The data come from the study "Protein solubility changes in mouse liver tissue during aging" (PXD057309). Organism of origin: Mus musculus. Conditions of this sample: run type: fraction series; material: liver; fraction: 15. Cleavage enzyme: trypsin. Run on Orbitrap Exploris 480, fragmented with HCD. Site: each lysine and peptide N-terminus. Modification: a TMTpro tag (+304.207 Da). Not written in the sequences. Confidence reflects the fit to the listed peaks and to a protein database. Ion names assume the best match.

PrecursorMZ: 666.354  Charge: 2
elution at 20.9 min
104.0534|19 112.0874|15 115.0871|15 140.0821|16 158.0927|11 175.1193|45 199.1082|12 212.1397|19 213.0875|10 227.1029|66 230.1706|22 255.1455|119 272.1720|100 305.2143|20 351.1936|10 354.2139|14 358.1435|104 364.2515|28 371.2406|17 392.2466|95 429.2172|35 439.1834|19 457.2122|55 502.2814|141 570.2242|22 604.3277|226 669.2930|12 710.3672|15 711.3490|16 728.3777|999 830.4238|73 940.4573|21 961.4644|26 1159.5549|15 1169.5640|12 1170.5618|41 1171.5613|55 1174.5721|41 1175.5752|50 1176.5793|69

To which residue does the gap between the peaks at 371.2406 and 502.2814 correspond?
With a residue mass of 131.0405, methionine (M) matches the gap of 131.0408.

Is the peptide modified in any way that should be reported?
No.

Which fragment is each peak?
y6 728.3777, b3 604.3277, y4 502.2814, y2-NH3 255.1455, int(PEM) 358.1435, y2 272.1720, b1 392.2466, b5 830.4238, int(PE) 227.1029, int(PEMV) 457.2122, y1 175.1193, a1 364.2515, b6 961.4644, int(PDPEM) 570.2242, y8 940.4573, whole tag 305.2143, int(PDPE) 439.1834, imm. M 104.0534, y3 371.2406, y6-NH3 711.3490, imm. R-NH3 112.0874, y6-H2O 710.3672, y3-NH3 354.2139, int(PDPEMV) 669.2930, int(PE-CO) 199.1082, y1-NH3 158.0927, int(PD) 213.0875

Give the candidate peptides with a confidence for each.
SPDPEMVPR 0.99

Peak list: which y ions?
y1, y2, y3, y4, y6 and y8.

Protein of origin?
Protein transport protein Sec16A (Sec16a, E9QAT4), residues 2043 to 2051.